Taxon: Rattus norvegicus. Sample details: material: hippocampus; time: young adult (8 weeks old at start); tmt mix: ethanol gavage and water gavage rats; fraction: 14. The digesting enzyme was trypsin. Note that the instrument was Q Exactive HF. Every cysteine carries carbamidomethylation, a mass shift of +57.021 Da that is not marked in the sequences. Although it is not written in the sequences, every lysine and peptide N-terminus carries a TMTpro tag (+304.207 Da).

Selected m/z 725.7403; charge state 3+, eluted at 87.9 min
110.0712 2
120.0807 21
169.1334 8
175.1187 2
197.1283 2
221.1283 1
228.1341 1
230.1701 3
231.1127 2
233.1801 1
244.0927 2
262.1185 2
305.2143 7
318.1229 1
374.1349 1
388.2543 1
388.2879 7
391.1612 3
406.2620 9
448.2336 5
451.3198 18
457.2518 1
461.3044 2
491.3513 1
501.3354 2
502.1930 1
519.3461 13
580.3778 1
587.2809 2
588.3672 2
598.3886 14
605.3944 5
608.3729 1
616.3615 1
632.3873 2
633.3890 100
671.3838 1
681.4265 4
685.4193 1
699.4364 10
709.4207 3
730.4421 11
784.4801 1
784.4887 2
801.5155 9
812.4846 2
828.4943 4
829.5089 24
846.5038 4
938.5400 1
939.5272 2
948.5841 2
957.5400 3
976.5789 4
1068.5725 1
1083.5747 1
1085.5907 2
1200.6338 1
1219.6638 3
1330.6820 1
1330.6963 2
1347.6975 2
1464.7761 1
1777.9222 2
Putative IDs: unassigned